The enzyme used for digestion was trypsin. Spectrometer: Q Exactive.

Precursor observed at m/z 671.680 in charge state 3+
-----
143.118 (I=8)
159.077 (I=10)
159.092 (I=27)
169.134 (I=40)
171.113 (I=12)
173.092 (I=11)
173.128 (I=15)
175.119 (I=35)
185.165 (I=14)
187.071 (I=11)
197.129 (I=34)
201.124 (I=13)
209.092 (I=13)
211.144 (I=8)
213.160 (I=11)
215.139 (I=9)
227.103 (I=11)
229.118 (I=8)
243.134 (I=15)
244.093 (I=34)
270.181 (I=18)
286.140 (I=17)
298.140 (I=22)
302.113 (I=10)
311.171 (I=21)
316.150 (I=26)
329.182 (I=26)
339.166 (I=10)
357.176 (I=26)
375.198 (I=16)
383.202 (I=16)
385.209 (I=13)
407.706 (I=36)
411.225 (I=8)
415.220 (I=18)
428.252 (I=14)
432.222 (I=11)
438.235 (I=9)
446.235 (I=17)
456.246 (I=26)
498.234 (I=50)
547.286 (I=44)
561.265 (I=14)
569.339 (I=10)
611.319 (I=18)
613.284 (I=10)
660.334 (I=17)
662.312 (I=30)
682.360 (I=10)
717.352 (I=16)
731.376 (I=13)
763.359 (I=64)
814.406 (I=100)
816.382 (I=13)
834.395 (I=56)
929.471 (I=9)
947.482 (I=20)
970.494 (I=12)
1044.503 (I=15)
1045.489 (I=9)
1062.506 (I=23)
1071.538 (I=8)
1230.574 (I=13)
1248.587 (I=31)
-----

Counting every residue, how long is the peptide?
19 residues long.

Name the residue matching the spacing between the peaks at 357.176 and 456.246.
The residue mass of valine (V) is 99.068, which matches the gap of 99.070.

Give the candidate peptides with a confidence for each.
#1 ADGLVIPVWDLATDTAAER: confident

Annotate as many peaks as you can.
y1 +R	175.119
y3 +AE	375.198
y4 +A	446.235
y5 +T	547.286
y6 +D	662.312
y7 +T	763.359
y8 +A	834.395
y9 +L	947.482
y10 +D	1062.506
y11 +W	1248.587
b2 +AD	187.071
b3 +G	244.093
b4 +L	357.176
b5 +V	456.246
y8-H2O	816.382
y9-H2O	929.471
y10-H2O	1044.503
y10-NH3	1045.489
y11-H2O	1230.574
b4-H2O	339.166
b5-H2O	438.235
a2	159.077
a4	329.182
a5	428.252
internal-GL-CO	143.118
internal-PV-CO	169.134
internal-GL	171.113
internal-AT	173.092
internal-LV-CO	185.165
internal-PV	197.129
internal-DL-CO	201.124
internal-IP	211.144
internal-LV	213.160
internal-DL	229.118
internal-GLV	270.181
internal-DGL	286.140
internal-WD	302.113
internal-DGLV	385.209
internal-PVWD	498.234
internal-PVWDL	611.319
internal-PVWDLA	682.360
Imm-W	159.092

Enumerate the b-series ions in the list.
b2, b3, b4 and b5.

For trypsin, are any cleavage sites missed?
Zero.